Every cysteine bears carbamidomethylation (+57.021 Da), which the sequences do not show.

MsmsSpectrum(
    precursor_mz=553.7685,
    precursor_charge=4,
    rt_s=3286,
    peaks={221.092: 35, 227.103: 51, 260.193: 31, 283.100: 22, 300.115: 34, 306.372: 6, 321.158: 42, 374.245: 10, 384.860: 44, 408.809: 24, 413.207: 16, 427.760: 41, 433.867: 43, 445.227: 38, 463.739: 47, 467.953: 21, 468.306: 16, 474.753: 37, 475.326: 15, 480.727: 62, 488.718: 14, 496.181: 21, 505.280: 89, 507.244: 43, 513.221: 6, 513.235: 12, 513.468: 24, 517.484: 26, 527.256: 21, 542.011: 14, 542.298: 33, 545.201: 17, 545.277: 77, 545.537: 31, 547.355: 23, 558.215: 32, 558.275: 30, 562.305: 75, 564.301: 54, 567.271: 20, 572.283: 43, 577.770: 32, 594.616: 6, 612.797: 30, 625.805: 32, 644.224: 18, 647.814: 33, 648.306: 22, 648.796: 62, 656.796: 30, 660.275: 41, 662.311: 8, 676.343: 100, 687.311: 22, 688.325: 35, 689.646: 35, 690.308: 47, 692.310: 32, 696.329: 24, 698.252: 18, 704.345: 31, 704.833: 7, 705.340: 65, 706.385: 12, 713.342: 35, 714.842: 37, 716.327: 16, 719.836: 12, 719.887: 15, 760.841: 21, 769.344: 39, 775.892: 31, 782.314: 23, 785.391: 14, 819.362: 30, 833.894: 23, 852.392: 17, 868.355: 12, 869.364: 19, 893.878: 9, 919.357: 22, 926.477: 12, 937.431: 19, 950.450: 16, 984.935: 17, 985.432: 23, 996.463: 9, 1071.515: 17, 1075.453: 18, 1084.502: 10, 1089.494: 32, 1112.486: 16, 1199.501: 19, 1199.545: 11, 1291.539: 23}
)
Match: IPSDKFTHYGFDQNGMNLK [0.99]
Mods: none
Formula: C99H146N26O30S
Explained intensity: 19%
Backbone bonds with an ion: 9 of 18
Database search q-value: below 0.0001
From protein: Aminopeptidase (SAMN05444388_11423, A0A1M5UJM0)
Location: 132-150
Species: Flavobacterium johnsoniae
Precursor neutral mass: 2211.045 Da
Peak annotations: 260.193 [y2], 374.245 [y3], 413.207 [b4], 463.739 [b8^2+], 505.280 [y4], 545.277 [b9^2+], 562.305 [y5], 676.343 [y6], 696.329 [b12-NH3^2+], 704.833 [b12^2+], 926.477 [b8], 1071.515 [b9-H2O]

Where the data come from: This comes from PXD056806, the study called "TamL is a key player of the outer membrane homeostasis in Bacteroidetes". The sample material stems from Flavobacterium johnsoniae. Experimental condition: medium: CYE medium. Digest: trypsin. The measurements were made on timsTOF Pro.